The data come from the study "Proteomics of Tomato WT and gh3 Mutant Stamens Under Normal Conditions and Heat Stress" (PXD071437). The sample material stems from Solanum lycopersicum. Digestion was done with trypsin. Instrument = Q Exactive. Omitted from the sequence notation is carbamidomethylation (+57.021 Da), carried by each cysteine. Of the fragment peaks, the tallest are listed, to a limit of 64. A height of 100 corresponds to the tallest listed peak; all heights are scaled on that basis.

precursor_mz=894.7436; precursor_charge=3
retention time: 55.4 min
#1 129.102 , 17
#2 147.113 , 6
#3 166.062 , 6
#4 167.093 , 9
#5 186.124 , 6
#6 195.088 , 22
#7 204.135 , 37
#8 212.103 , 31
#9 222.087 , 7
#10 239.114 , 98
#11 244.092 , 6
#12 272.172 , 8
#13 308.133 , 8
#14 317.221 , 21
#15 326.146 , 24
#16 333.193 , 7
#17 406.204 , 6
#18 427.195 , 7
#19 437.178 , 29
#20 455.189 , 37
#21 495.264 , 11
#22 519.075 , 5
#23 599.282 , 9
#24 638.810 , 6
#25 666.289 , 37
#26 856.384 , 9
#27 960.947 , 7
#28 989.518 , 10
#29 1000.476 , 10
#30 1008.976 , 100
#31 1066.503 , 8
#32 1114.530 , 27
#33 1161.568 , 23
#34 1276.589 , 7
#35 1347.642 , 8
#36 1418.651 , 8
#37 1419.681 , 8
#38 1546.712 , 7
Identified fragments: 147.11 y1 | 204.14 y2 | 317.22 y3 | 989.52 y9 | 495.26 y9^2 | 1161.57 y11 | 1276.59 y12 | 638.81 y12^2 | 1347.64 y13 | 1418.65 y14 | 1546.71 y16 | 1008.98 y20^2 | 1114.53 y22^2 | 239.11 b2 | 326.15 b3 | 455.19 b4 | 666.29 b6 | 129.10 y1-H2O | 186.12 y2-H2O | 1000.48 y20-NH3^2 | 308.13 b3-H2O | 437.18 b4-H2O | 427.20 a4 | 212.10 internal PN | 244.09 internal ADG | 599.28 internal PPEFGA
Candidates, best first:
1. THSEPNPPEFGAAADGDGDRNMVLGK (prob. 99%)
Elemental formula: C112H172N34O41S
Theoretical neutral mass: 2681.2140 Da
Share of listed intensity explained: 85%
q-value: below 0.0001
From protein: phosphoglucomutase (alpha-D-glucose-1,6-bisphosphate-dependent) (LOC101267885, A0A3Q7G087)
Protein positions: 286-311
Species: Solanum lycopersicum
Precursor neutral mass: 2681.209 Da
Order not fixed by the main ion series: T1-H2, P5-N6, P7-F10, G11-A12, G16-D17, G18-V23